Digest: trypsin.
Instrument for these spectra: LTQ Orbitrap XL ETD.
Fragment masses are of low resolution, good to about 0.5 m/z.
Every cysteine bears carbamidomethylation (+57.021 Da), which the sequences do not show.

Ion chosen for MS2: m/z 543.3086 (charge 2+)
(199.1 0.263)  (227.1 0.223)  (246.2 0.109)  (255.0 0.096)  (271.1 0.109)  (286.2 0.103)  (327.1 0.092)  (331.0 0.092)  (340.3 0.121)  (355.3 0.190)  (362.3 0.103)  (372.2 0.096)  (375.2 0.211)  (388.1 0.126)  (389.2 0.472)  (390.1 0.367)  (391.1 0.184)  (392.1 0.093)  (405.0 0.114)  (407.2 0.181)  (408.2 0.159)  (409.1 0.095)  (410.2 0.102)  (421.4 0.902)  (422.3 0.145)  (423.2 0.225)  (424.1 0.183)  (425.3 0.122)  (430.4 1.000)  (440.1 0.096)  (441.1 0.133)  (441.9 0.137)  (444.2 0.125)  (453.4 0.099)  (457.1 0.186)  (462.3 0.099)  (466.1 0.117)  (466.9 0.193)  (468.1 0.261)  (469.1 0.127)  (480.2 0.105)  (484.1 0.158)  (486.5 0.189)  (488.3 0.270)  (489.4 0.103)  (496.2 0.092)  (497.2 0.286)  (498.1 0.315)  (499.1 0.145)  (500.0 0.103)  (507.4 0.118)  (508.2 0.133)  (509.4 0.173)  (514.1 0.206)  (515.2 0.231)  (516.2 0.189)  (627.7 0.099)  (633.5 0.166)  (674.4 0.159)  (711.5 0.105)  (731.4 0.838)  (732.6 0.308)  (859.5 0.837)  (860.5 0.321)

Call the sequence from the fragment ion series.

Precursor m/z 543.3086, charge 2+, neutral mass 1084.603 Da.

y ladder, starting at 19.018 for water plus a proton, read from the C-terminus:
y2 246.2: +227.2 = perhaps A + R, or K/Q + V, or L/I + N (order unknown)
y3 375.2: +129.0 = E
y4 488.3: +113.1 = L/I
y5 674.4: +186.1 = W
y6 731.4: +57.0 = G
y7 859.5: +128.1 = K/Q
Step from the final y ion to the whole peptide (MH+): 226.1 = perhaps E + P, or L/I + L/I (order unknown)

b ladder, read from the N-terminal end, beginning with a proton (1.007):
b2 227.1: +226.1 = perhaps E + P, or L/I + L/I (order unknown)
b3 355.3: +128.2 = K/Q
b ion 711.5: +356.2 = unidentified residues
Last b -> MH+ - H2O (whole peptide): 356.1 = unidentified residues

Result: [226.1](K/Q)GWLE[227.2], incomplete where a mass is shown. I and L are not distinguished.

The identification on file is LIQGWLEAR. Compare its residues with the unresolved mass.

The gap of 226.1 is LI, calculated 226.168.
The gap of 227.2 is AR, calculated 227.138.
The peptide's calculated mass is 1084.603 Da.

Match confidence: very strong
Marked peaks: 246.2 = y2 | 375.2 = y3 | 488.3 = y4 | 674.4 = y5 | 731.4 = y6 | 859.5 = y7 | 430.4 = y7^2 | 227.1 = b2 | 355.3 = b3 | 711.5 = b6 | 199.1 = a2 | 489.4 = y4 iso1 | 860.5 = y7 iso1